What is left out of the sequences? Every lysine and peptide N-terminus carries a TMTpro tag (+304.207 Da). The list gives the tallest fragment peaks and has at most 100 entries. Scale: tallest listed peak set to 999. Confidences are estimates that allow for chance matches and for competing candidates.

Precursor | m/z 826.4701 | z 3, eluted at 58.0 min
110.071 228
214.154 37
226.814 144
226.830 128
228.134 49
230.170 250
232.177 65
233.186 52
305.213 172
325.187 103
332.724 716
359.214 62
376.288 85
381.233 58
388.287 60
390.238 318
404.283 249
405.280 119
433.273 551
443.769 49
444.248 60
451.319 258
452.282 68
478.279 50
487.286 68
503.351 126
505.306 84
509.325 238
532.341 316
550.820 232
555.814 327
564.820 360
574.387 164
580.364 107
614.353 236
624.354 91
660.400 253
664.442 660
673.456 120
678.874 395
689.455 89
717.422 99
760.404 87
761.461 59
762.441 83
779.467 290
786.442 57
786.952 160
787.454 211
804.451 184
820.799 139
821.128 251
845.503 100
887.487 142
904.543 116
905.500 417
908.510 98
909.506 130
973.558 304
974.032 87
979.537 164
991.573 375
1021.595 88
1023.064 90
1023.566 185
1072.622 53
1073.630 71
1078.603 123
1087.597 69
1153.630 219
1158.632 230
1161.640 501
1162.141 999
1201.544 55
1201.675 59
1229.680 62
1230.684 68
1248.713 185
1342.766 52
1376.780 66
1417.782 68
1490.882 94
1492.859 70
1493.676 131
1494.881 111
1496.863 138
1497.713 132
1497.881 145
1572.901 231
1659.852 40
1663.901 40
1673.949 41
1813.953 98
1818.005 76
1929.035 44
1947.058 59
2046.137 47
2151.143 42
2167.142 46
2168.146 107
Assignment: QVQGSTPVQLNLEN(deam)GKR
How sure: 99%
Modifications: deamidation on N14
Chemical formula: C94[13C]14H183N27[15N]4O34
Calculated mass: 2476.3895 Da
Share of listed intensity explained: 42%
Backbone bonds with an ion: 13 of 16
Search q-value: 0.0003
Precursor neutral mass: 2476.388 Da
Fragment matches: 305.213 intact tag, 325.187 internal PVQ, 332.724 y3^2+, 390.238 y4^2+, 405.280 a1, 433.273 b1, 532.341 b2, 660.400 b3, 664.442 y3, 717.422 b4, 761.461 y4-H2O, 762.441 y4-NH3, 779.467 y4, 786.442 b5-H2O, 786.952 y11^2+, 787.454 y11^2+ M+1, 804.451 b5, 820.799 precursor-NH3^3+, 821.128 precursor-NH3^3+ M+1, 887.487 b6-H2O, 905.500 b6, 908.510 y5, 909.506 y14^2+, 1021.595 y6, 1023.064 y16^2+, 1023.566 y16^2+ M+1, 1229.680 b9, 1230.684 b9 M+1, 1248.713 y8, 1342.766 b10, 1376.780 y9, 1572.901 y11, 1673.949 y12, 1813.953 b14, 1818.005 y14, 1929.035 y15-NH3

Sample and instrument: For digestion, trypsin was used. Acquired on Orbitrap Fusion Lumos.